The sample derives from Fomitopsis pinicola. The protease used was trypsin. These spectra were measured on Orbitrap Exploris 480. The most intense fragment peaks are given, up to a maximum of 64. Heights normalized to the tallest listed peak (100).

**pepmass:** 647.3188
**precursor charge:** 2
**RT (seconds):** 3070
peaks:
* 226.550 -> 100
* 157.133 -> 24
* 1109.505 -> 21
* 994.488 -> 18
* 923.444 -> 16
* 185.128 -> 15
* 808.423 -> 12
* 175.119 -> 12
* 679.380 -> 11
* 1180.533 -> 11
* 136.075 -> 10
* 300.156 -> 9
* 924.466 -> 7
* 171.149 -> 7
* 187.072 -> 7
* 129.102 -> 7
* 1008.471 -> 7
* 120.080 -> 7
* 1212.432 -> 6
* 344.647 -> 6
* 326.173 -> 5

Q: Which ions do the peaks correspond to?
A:
Imm-Y: 136.075
a2: 157.133
y1: 175.119
b2: 185.128
internal AD: 187.072
b3: 300.156
y5: 679.380
y6: 808.423
y7: 923.444
y8: 994.488
y9: 1109.505
y10: 1180.533

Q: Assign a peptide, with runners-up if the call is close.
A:
1) LADADEYELVR 0.99